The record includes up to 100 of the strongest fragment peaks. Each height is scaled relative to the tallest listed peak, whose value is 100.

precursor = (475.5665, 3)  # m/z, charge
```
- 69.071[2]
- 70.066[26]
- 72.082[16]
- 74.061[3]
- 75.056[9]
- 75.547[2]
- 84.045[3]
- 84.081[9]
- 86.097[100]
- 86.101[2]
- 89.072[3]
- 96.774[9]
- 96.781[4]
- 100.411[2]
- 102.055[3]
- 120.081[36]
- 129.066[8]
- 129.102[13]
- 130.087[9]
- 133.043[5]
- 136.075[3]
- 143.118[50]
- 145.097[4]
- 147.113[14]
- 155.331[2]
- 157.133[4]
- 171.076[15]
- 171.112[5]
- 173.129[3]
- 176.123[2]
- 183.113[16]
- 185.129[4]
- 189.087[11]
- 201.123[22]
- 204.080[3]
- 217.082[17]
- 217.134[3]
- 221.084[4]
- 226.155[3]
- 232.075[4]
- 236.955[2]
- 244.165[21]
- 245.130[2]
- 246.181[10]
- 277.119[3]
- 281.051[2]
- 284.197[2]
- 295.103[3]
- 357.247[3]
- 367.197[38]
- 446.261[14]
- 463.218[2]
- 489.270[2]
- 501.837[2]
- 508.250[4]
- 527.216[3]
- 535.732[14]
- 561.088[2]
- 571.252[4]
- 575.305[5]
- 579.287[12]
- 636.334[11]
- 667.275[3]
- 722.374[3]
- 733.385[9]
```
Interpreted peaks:
y1 +K: 147.113
y1++: 74.061
y2 +P: 244.165
y3 +L: 357.247
y9++: 535.732
y10++ +A: 571.252
b2 +GI: 171.112
b3 +I: 284.197
y1-H2O: 129.102
y1-NH3: 130.087
y2-H2O: 226.155
y9-NH3++: 527.216
a2: 143.118
internal IA-CO: 157.133
internal IA: 185.129
internal AC(+57.02)-CO: 204.080
internal AC(+57.02): 232.075
immonium P: 70.066
immonium E-H2O: 84.045
immonium K-NH3: 84.081
immonium L/I: 86.097
immonium E: 102.055
immonium C(cam): 133.043
Possible peptides:
* GIIAC(+57.02)GDDEHLPK (confidence 99%)
Molecular formula: C60H97N17O21S | Monoisotopic mass: 1423.6766 Da | Cleavages seen: 6 of 12 | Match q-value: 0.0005 | Protein: UDP-N-acetylmuramate--L-alanine ligase (murC, P40778) | Location: 199-211 | Precursor neutral mass: 1423.678 Da

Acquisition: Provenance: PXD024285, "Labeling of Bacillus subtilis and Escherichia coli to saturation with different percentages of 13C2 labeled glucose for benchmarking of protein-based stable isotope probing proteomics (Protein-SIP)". Organisms in this study: Escherichia coli and Bacillus subtilis subsp. subtilis 6051-HGW. Benchmark for protein-based stable isotope probing: Escherichia coli and Bacillus subtilis pure cultures were grown to saturation labeling with glucose in which 0 to 10% was replaced by single-carbon labeled 13C2 glucose (eight levels, triplicate cultures). Proteomes were measured to test algorithms estimating 13C content of peptides. The protease here was trypsin. Run on Q Exactive Plus, fragmented with HCD.